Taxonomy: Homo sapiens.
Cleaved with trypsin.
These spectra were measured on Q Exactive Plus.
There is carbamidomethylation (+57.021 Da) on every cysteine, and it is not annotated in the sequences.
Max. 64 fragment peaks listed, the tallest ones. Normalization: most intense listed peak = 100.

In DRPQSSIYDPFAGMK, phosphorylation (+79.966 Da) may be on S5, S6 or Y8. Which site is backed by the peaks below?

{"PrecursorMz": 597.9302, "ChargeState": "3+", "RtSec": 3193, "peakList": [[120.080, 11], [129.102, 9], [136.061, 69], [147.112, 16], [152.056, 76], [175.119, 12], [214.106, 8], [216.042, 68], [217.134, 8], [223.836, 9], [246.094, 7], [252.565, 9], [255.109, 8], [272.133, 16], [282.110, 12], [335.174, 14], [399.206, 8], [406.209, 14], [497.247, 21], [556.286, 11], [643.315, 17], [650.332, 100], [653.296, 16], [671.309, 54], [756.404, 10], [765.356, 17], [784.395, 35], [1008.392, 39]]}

Answer: Y8 (DRPQSSIY[Phospho]DPFAGMK). The modification must be on Y8, not on S6, to fit b6 at 671.309, b7 at 784.395 and y8 at 1008.392. Putting the modification on Y8 matches b6 at 671.309, b7 at 784.395 and y8 at 1008.392; putting it on S5 does not.

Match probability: 99%
Ions assigned: immonium F 120.080 | y1-H2O 129.102 | y1 147.112 | immonium Y(ph) 216.042 | b2-NH3 255.109 | b2 272.133 | y3 335.174 | y4 406.209 | b4 497.247 | a6 643.315 | y6 650.332 | b6-H2O 653.296 | b6 671.309 | y7 765.356 | b7 784.395 | y8 1008.392